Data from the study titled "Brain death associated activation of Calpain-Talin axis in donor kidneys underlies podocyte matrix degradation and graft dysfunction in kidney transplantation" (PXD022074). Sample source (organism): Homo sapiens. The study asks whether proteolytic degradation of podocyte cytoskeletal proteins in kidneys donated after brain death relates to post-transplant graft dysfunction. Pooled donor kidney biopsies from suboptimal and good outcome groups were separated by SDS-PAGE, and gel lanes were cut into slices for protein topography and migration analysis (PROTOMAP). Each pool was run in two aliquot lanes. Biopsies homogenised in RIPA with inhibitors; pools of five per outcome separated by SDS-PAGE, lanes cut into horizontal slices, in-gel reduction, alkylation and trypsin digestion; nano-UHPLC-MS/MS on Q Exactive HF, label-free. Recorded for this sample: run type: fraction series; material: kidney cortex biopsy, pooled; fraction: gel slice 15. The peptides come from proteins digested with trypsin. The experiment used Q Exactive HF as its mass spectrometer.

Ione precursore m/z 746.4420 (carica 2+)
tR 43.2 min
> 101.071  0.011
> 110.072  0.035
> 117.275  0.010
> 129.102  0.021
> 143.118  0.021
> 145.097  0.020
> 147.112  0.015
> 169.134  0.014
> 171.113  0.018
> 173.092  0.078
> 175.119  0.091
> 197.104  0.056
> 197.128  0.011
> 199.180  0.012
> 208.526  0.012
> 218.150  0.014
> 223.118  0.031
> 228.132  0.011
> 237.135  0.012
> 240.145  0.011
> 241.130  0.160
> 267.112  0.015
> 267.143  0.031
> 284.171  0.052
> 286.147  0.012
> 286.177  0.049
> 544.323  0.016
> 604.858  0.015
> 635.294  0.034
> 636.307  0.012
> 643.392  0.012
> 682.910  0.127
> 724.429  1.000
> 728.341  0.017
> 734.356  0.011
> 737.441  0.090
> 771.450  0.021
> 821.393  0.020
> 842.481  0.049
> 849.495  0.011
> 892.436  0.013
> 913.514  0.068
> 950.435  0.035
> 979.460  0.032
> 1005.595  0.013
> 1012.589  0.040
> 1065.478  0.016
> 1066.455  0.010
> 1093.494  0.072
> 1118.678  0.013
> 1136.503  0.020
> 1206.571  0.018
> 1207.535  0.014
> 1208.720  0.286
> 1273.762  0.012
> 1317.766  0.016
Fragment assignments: 175.119 (y1 +R) | 544.323 (y5) | 643.392 (y6 +V) | 771.450 (y8 +GA) | 842.481 (y9 +A) | 913.514 (y10 +A) | 1012.589 (y11 +V) | 1208.720 (y13 +PV) | 604.858 (y13(2+)) | 682.910 (y14(2+) +R) | 284.171 (b2 +[Delta:H(2)C(2)]-TR) | 849.495 (b9) | 1005.595 (b11 +VG) | 1118.678 (b12 +L) | 1317.766 (b14 +AQ) | 286.147 (y2-NH3) | 267.143 (b2-NH3) | 737.441 (precursor-H2O(2+)) | 228.132 (int. GAV) | 101.071 (imm(Q))
Match: [Delta:H(2)C(2)]-TRPVVAAGAVGLAQR [85%]
Monoisotopic mass: 1490.8681 Da; Share of listed intensity explained: 34%; Protein: Medium-chain specific acyl-CoA dehydrogenase, mitochondrial (ACADM, P11310); Location: 280-294; Observed mass: 1490.869 Da; Stretches of unproven order: P3-V4, G8-A9, A13-Q14